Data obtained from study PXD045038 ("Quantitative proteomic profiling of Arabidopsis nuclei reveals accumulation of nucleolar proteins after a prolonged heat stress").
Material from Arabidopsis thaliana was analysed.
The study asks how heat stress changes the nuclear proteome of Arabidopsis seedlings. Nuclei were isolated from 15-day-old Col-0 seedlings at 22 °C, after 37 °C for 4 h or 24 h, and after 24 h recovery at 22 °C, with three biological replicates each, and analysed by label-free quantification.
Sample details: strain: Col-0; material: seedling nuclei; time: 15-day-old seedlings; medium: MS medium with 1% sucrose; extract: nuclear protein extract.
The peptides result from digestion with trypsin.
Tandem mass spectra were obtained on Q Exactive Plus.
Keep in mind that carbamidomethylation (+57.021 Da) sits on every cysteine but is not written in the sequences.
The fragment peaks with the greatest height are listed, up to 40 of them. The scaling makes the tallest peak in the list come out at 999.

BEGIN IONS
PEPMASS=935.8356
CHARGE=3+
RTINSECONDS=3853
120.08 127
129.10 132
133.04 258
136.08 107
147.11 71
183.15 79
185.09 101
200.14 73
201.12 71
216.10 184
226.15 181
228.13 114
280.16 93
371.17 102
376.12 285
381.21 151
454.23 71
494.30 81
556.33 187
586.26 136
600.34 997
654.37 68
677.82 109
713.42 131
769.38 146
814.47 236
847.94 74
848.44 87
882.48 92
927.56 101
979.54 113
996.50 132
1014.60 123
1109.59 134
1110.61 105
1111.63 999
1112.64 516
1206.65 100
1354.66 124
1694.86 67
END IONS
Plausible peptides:
1. TNCPIPKPSMLDINLPSITIPNLEK (prob. 90%)
PTMs: only the fixed ones | Precursor mass error: +1.2 ppm | Intensity explained: 74% | Bond coverage: 11 of 24 | Protein match: Subtilisin-like protease SBT3.13 (SBT3.13, Q8GUK4) | Organism: Arabidopsis thaliana
Peak labels:
mz,ion
147.11,y1
600.34,y5
713.42,y6
814.47,y7
927.56,y8
1014.60,y9
1111.63,y10
556.33,y10²⁺
1110.61,y20²⁺
216.10,b2
376.12,b3
586.26,b5
1354.66,b12
677.82,b12²⁺
1694.86,b15
847.94,b15²⁺
996.50,b18²⁺
129.10,y1-H2O
185.09,PS internal
200.14,IN-CO internal
201.12,SI internal
226.15,PK internal
228.13,IN internal
371.17,CPI internal
454.23,PNLE internal
133.04,Imm-C(cam)
848.44,b15²⁺ 13C